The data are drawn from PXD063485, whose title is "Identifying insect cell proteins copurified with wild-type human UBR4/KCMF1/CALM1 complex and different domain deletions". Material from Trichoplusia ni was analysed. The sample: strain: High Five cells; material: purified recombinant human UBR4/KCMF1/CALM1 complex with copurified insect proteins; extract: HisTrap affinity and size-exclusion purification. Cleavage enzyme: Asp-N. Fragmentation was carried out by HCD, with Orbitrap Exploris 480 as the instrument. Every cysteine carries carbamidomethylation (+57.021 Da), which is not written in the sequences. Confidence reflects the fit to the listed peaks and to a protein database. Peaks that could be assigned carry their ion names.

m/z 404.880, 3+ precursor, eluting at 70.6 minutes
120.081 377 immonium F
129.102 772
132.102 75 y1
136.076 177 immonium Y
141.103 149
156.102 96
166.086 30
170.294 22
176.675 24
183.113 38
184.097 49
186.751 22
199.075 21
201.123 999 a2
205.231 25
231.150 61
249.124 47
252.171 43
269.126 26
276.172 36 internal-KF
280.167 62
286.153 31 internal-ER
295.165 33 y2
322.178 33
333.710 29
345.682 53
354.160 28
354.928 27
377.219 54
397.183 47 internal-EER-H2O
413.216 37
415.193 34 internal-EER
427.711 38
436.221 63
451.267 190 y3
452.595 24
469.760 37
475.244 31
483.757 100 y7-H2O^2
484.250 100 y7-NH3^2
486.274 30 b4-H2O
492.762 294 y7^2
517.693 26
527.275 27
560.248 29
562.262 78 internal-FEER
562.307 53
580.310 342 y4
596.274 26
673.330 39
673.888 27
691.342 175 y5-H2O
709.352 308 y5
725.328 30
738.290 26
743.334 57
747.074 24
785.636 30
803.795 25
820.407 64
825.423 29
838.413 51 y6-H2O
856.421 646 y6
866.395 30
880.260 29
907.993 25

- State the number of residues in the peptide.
  The peptide has 9 residues.

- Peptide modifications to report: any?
  No, none to report.

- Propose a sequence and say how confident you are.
  * DIKFEERYL (0.99)